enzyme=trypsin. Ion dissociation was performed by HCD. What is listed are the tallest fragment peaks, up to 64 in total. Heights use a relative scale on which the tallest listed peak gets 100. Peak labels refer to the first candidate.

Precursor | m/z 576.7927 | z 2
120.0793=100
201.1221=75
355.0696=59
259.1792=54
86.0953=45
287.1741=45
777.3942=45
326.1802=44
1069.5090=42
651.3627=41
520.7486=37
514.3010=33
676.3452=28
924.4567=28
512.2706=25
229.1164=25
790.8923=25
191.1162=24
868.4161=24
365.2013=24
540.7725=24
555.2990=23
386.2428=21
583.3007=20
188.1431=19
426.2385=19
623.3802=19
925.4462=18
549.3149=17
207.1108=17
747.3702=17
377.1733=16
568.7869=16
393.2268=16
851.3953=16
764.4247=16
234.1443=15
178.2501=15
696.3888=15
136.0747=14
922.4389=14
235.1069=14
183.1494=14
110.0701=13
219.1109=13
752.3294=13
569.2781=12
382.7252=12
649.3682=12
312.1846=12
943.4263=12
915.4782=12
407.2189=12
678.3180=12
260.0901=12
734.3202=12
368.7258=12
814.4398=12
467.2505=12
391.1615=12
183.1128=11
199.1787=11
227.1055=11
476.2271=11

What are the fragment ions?
120.0793 Imm-F
201.1221 a2
86.0953 Imm-L/I
777.3942 y7
676.3452 y6
924.4567 y8
229.1164 b2
476.2271 y4

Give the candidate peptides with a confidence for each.
DLFTSIVDDK
Probability: 99%

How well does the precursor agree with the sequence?
Calc. m/z 576.7928, error -0.1 ppm.

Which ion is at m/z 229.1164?
You are looking at b2 at m/z 229.1164, which corresponds to the first 2 residues (DL), charge 1+.

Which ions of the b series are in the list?
b2.